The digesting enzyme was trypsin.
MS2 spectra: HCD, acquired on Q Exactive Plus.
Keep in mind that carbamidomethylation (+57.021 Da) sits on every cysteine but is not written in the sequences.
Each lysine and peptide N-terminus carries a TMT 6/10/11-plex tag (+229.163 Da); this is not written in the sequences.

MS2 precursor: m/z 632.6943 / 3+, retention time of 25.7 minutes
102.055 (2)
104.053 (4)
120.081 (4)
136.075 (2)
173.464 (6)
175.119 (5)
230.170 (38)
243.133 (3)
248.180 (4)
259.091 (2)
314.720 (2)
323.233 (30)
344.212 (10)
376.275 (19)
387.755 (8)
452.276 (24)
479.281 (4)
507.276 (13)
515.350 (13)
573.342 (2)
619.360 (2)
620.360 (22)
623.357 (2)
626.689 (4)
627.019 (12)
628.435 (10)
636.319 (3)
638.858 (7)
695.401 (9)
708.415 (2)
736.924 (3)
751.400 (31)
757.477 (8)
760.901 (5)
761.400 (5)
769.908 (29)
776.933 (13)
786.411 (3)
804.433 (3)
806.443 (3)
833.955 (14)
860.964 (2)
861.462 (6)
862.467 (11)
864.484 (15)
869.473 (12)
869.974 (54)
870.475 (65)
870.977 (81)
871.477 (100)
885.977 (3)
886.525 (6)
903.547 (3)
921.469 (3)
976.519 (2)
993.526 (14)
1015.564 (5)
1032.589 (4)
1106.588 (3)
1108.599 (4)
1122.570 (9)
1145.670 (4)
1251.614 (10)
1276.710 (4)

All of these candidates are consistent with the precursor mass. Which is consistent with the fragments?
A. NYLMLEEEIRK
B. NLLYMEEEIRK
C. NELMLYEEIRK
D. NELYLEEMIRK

The answer is NYLMLEEEIRK, option A.

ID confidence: firm
Annotated peaks: y1 (376.28); y3++ (323.23); y4++ (387.76); y5 (903.55); y5++ (452.28); y6 (1032.59); y7 (1145.67); y7++ (573.34); y8 (1276.71); y8++ (638.86); y9++ (695.40); y10++ (776.93); b1 (344.21); b2 (507.28); b3 (620.36); b4 (751.40); b5 (864.48); b6 (993.53); b7 (1122.57); b8 (1251.61); b10++ (760.90); y2-NH3 (515.35); y3-NH3 (628.44); y3-NH3++ (314.72); y4-NH3 (757.48); y5-NH3 (886.53); y6-NH3 (1015.56); a2 (479.28); precursor-H2O+++ (626.69); precursor-NH3+++ (627.02); int LE (243.13); int EE (259.09); imm E (102.06); imm M (104.05); imm Y (136.08); whole tag (230.17); b10++ iso1 (761.40)